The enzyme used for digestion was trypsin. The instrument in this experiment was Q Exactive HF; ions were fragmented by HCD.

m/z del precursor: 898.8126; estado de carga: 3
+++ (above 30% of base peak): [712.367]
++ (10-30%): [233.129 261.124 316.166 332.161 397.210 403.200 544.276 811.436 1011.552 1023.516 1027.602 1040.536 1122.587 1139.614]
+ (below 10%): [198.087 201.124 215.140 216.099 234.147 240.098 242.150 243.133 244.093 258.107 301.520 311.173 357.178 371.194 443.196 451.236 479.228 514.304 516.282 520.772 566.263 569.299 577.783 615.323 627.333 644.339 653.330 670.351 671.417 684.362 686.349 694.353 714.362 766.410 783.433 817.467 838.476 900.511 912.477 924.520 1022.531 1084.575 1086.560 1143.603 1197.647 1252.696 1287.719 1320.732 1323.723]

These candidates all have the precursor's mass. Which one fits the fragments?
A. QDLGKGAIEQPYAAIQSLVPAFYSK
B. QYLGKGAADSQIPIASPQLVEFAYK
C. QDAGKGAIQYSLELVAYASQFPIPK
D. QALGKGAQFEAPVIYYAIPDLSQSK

A, QDLGKGAIEQPYAAIQSLVPAFYSK. Matching the b and y ions to the spectrum gives 19 for A, 0 for B, 2 for C and 1 for D.

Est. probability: 99%
Ions assigned: 234.147 is y2+, 397.210 is y3+, 544.276 is y4+, 712.367 is y6+, 811.436 is y7+, 924.520 is y8+, 1011.552 is y9+, 1139.614 is y10+, 1252.696 is y11+, 1323.723 is y12+, 244.093 is b2+, 357.178 is b3+, 670.351 is b7+, 783.433 is b8+, 912.477 is b9+, 1040.536 is b10+, 520.772 is b10++, 569.299 is b11++, 686.349 is b13++, 694.353 is y6-H2O+, 1122.587 is y10-NH3+, 653.330 is b7-NH3+, 766.410 is b8-NH3+, 1022.531 is b10-H2O+, 1023.516 is b10-NH3+, 216.099 is a2+, 201.124 is int(SL), 215.140 is int(IE-CO), 233.129 is int(PY-CO), 240.098 is int(EQ-H2O), 242.150 is int(IQ), 243.133 is int(IE), 258.107 is int(EQ), 261.124 is int(PY), 316.166 is int(PAF), 332.161 is int(PYA), 371.194 is int(IEQ), 403.200 is int(PYAA), 479.228 is int(PAFY), 516.282 is int(PYAAI), 566.263 is int(PAFYS), 644.339 is int(PYAAIQ)